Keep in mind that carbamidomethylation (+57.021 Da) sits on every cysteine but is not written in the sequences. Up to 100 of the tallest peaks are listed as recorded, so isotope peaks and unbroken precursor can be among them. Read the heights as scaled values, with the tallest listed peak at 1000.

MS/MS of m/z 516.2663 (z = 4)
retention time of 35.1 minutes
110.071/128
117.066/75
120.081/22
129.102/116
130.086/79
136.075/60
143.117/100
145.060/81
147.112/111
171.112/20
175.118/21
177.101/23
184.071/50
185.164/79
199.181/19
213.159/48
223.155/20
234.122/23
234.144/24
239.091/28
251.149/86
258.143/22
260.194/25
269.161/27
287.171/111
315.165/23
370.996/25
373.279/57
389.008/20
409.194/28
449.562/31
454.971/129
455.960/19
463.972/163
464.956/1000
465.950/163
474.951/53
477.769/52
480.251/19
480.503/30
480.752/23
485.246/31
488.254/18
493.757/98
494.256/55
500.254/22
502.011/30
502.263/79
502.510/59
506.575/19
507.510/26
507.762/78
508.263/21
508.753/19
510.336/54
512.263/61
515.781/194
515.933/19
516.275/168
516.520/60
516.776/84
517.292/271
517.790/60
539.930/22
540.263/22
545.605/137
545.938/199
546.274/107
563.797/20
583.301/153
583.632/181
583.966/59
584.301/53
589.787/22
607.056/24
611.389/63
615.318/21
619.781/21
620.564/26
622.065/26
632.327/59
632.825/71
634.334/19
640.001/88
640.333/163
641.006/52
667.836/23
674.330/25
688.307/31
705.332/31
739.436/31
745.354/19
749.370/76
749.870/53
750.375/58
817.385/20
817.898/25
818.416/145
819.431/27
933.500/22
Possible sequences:
1. GSGILHYAHGDSQQTHLLK, confident
Molecular formula: C90H140N28O28
Calculated mass: 2061.0392 Da
Backbone bonds with an ion: 15 of 18
Protein: Cryptochrome-1 (CRY1, Q16526)
Position in protein: 533-551
Marked peaks: 147.112 = y1; 260.194 = y2; 373.279 = y3; 510.336 = y4; 611.389 = y5; 739.436 = y6; 477.769 = y8²⁺; 563.797 = y10²⁺; 632.327 = y11²⁺; 667.836 = y12²⁺; 749.370 = y13²⁺; 817.898 = y14²⁺; 545.605 = y14³⁺; 583.301 = y15³⁺; 640.001 = y17³⁺; 480.251 = y17⁴⁺; 502.011 = y18⁴⁺; 145.060 = b2; 315.165 = b4; 129.102 = y1-H2O; 130.086 = y1-NH3; 184.071 = b3-H2O; 117.066 = a2; 287.171 = a4; 258.143 = int(SGI); 485.246 = int(LHYA); 110.071 = imm(H); 136.075 = imm(Y); 480.503 = y17⁴⁺+i; 480.752 = y17⁴⁺+2i; 545.938 = y14³⁺+i; 546.274 = y14³⁺+2i; 583.632 = y15³⁺+i; 583.966 = y15³⁺+2i; 584.301 = y15³⁺+3i; 632.825 = y11²⁺+i; 640.333 = y17³⁺+i; 749.870 = y13²⁺+i; 750.375 = y13²⁺+2i

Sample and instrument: Biological source: Homo sapiens. Fragmentation technique: HCD.